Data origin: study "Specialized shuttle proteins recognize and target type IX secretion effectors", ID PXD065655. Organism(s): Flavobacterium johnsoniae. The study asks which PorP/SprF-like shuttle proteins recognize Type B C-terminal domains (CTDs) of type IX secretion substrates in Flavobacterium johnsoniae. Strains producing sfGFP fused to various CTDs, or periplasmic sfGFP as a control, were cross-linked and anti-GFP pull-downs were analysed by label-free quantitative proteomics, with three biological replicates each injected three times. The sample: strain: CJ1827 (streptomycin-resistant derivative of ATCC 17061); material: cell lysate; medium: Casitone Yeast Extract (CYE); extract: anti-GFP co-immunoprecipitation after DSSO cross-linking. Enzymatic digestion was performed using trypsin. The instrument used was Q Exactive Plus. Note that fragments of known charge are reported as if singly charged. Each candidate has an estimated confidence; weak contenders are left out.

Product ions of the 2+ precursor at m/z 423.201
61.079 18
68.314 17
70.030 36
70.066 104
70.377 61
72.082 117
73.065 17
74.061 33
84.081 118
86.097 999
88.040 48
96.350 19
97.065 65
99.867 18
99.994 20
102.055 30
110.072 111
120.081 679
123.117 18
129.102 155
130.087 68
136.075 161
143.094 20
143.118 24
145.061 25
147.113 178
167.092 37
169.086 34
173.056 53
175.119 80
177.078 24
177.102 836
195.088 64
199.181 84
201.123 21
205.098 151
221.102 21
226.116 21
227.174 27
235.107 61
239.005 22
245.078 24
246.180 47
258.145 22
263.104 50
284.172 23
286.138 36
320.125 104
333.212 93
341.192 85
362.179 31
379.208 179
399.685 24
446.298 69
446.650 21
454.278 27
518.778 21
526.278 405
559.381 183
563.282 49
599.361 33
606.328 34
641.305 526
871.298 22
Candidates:
* GFDFGFR - moderate
Fragment ions:
61.079 18 unknown
68.314 17 unknown
70.030 36 unknown
70.066 104 unknown
70.377 61 unknown
72.082 117 unknown
73.065 17 unknown
74.061 33 unknown
84.081 118 unknown
86.097 999 unknown
88.040 48 immonium D
96.350 19 unknown
97.065 65 unknown
99.867 18 unknown
99.994 20 unknown
102.055 30 unknown
110.072 111 unknown
120.081 679 immonium F
123.117 18 unknown
129.102 155 unknown
130.087 68 unknown
136.075 161 unknown
143.094 20 unknown
143.118 24 unknown
145.061 25 unknown
147.113 178 unknown
167.092 37 unknown
169.086 34 unknown
173.056 53 unknown
175.119 80 y(1)
177.078 24 unknown
177.102 836 a(2)
195.088 64 unknown
199.181 84 unknown
201.123 21 unknown
205.098 151 b(2)
221.102 21 unknown
226.116 21 unknown
227.174 27 unknown
235.107 61 internal FD-CO
239.005 22 unknown
245.078 24 unknown
246.180 47 unknown
258.145 22 unknown
263.104 50 internal FD
284.172 23 unknown
286.138 36 unknown
320.125 104 b(3)
333.212 93 unknown
341.192 85 unknown
362.179 31 y(3)-NH3
379.208 179 y(3)
399.685 24 unknown
446.298 69 unknown
446.650 21 unknown
454.278 27 unknown
518.778 21 unknown
526.278 405 y(4)
559.381 183 unknown
563.282 49 unknown
599.361 33 unknown
606.328 34 unknown
641.305 526 y(5)
871.298 22 unknown